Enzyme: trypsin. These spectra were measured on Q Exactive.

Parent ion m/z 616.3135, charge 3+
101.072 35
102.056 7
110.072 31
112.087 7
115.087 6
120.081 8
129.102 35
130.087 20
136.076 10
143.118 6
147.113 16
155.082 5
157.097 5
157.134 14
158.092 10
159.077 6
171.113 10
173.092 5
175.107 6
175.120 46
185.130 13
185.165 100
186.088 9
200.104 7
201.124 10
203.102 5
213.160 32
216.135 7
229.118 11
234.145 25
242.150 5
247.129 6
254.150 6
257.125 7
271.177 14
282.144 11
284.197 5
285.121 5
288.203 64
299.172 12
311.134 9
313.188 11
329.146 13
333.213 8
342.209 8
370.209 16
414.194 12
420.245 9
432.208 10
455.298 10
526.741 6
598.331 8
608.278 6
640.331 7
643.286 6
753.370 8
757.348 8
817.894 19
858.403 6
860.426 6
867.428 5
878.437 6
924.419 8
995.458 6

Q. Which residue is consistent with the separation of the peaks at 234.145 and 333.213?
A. For a gap of 99.068, the match is valine (V), with residue mass 99.068.

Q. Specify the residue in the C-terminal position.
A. Lysine, symbol K.

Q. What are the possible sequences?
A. {"LVEASTRPDTHGYSVSK": "almost certain"}

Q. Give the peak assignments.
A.
185.17: a2
129.10: y1-H2O
213.16: b2
110.07: immonium H
234.15: y2
130.09: y1-NH3
817.89: y15++
370.21: b7-H2O++
147.11: y1
136.08: immonium Y
420.25: y4
753.37: y14++
333.21: y3
216.14: y2-H2O
640.33: y6
102.06: immonium E
112.09: immonium R-NH3
878.44: y8
860.43: y8-H2O
867.43: y16++